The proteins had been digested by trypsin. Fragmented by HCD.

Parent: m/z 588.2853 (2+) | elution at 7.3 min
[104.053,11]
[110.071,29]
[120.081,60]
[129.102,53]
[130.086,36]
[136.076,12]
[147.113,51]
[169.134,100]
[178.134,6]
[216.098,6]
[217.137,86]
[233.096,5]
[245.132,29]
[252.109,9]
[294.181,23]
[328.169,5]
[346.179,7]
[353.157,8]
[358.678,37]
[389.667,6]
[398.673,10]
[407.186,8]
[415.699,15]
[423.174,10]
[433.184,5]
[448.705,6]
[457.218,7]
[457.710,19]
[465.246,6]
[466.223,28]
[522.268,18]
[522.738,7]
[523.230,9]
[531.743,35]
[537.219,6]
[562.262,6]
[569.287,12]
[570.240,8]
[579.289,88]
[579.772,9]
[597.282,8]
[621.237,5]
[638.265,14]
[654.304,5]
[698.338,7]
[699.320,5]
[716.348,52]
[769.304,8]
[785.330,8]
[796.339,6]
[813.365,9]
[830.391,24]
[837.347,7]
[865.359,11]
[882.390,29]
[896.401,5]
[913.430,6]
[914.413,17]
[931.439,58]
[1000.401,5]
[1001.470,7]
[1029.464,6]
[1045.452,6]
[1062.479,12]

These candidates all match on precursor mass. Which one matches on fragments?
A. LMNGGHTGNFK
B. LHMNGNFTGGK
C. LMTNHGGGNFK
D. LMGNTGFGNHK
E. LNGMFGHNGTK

LMTNHGGGNFK (C).

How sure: confident, 99%
Annotation: 104.053 (immonium M) | 110.071 (immonium H) | 120.081 (immonium F) | 129.102 (y(1)-H2O) | 130.086 (y(1)-NH3) | 147.113 (y(1)) | 216.098 (int. TN) | 217.137 (a(2)) | 233.096 (int. MT) | 245.132 (b(2)) | 252.109 (int. NH) | 294.181 (y(2)) | 328.169 (b(3)-H2O) | 346.179 (b(3)) | 353.157 (int. TNH) | 358.678 (y(7) 2+) | 407.186 (y(8)-NH3 2+) | 415.699 (y(8) 2+) | 433.184 (b(9)-NH3 2+) | 457.218 (y(9)-H2O 2+) | 457.710 (y(9)-NH3 2+) | 465.246 (y(4)) | 466.223 (y(9) 2+) | 522.268 (y(5)) | 522.738 (y(10)-H2O 2+) | 523.230 (y(10)-NH3 2+) | 531.743 (y(10) 2+) | 562.262 (y(6)-NH3) | 569.287 (a(5)) | 579.289 (y(6)) | 579.772 (prec-NH3 2+) | 597.282 (b(5)) | 654.304 (b(6)) | 699.320 (y(7)-NH3) | 716.348 (y(7)) | 813.365 (y(8)-NH3) | 830.391 (y(8)) | 865.359 (b(9)-NH3) | 882.390 (b(9)) | 913.430 (y(9)-H2O) | 914.413 (y(9)-NH3) | 931.439 (y(9)) | 1029.464 (b(10)) | 1045.452 (y(10)-NH3) | 1062.479 (y(10))